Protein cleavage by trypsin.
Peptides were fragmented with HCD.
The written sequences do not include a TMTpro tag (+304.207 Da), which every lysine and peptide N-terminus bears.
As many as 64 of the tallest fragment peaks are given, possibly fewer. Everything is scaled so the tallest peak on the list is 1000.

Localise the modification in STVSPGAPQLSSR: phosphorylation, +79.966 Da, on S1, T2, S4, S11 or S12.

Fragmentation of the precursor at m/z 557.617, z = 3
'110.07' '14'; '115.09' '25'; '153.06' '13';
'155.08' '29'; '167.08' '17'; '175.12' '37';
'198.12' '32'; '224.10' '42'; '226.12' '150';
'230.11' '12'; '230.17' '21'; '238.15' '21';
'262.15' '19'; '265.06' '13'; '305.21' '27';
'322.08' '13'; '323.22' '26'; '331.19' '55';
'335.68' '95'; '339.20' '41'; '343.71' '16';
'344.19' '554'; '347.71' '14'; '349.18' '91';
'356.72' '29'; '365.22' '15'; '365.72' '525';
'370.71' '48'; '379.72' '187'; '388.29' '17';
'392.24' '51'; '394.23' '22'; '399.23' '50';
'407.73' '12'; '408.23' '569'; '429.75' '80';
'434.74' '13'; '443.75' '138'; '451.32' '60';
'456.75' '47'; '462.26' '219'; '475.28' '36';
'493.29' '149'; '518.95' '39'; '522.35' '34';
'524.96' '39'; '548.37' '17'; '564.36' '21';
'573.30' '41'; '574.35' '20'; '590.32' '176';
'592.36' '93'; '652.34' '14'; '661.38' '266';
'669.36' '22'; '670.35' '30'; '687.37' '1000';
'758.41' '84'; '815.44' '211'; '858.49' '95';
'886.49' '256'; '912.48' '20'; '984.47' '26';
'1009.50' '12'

Site assignment: S4 (STVS(ph)PGAPQLSSR). Judged by b2 at 493.29 and b3 at 592.36, the fit is to S4 and not to T2. b1 at 392.24, b2 at 493.29 and b3 at 592.36: consistent with S4, not with S1. S4, not S11, is consistent with y6++ at 344.19, y4 at 462.26 and y6 at 687.37.

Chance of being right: 0.99
Fragment matches:
| m/z | ion |
|---|---|
| 687.37 | y6 |
| 344.19 | y6++ |
| 661.38 | b4-H3PO4 |
| 886.49 | b7-H3PO4 |
| 462.26 | y4 |
| 815.44 | y8 |
| 590.32 | y5 |
| 226.12 | PQ internal |
| 493.29 | b2 |
| 335.68 | y6-NH3++ |
| 592.36 | b3 |
| 349.18 | y3 |
| 758.41 | y7 |
| 392.24 | b1 |
| 456.75 | y9++ |
| 339.20 | PQL internal |
| 573.30 | y5-NH3 |
| 524.96 | precursor-H3PO4+++ |
| 175.12 | y1 |
| 475.28 | b2-H2O |
| 198.12 | PQ-CO internal |
| 670.35 | y6-NH3 |
| 155.08 | PG internal |
| 305.21 | tag ion |
| 984.47 | b7 |
| 669.36 | y6-H2O |
| 564.36 | a3 |
| 574.35 | b3-H2O |
| 912.48 | y9 |
| 262.15 | y2 |
| 265.06 | S(ph)P internal |
| 322.08 | S(ph)PG internal |